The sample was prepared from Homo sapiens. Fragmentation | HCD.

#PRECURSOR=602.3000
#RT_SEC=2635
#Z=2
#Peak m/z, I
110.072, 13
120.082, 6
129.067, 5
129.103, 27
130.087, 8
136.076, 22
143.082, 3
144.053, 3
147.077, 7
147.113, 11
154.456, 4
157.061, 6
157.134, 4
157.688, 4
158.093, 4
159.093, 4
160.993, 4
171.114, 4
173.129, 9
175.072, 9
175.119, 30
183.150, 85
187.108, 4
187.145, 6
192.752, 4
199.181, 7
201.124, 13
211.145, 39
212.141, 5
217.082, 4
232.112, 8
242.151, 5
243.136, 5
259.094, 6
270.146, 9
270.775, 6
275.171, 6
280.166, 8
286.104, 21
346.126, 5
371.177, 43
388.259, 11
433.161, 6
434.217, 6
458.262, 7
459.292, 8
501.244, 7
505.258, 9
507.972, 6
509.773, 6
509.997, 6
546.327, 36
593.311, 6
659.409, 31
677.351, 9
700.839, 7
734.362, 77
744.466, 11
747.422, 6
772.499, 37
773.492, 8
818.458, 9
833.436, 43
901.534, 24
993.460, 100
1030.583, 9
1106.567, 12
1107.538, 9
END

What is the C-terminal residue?
R, that is, arginine.

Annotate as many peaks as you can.
y1 (175.119), y3 (434.217), y4 (505.258), y6 (677.351), y7 (734.362), y8 (833.436), y9 (993.460), y10 (1106.567), b2 (211.145), b3 (371.177), y1-NH3 (158.093), a2 (183.150), int. GA (129.067)

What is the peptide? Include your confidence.
PIC[Carbamidomethyl]VGATAMQR, probability 90%

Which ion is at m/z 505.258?
The peak at m/z 505.258 is y4: the last 4 residues (AMQR), charge 1+.

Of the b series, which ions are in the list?
b2 and b3.